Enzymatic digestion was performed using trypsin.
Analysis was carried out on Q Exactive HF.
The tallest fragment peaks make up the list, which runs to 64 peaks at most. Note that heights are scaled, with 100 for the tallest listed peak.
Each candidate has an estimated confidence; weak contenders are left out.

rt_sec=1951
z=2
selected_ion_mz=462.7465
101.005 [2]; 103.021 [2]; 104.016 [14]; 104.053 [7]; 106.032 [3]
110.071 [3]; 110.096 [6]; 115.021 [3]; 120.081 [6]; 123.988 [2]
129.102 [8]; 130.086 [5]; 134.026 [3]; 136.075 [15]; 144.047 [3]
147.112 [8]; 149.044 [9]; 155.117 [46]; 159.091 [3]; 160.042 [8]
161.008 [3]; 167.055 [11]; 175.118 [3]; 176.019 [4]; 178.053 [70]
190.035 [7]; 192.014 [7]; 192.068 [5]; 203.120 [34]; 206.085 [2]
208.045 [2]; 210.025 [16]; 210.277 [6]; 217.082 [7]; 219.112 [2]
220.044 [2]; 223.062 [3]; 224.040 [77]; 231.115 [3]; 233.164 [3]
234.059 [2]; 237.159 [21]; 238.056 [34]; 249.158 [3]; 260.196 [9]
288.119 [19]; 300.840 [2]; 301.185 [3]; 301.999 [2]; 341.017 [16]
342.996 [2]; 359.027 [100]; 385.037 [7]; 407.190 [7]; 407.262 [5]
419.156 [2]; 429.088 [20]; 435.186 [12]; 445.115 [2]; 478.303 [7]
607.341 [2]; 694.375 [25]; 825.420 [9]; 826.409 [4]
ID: VMSEAFIK
Posterior probability: 0.99
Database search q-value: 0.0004
Matched peaks: 147.112 is y1, 260.196 is y2, 407.262 is y3, 478.303 is y4, 607.341 is y5, 694.375 is y6, 825.420 is y7, 231.115 is b2, 129.102 is y1-18, 130.086 is y1-17, 203.120 is a2, 104.053 is Imm-M, 120.081 is Imm-F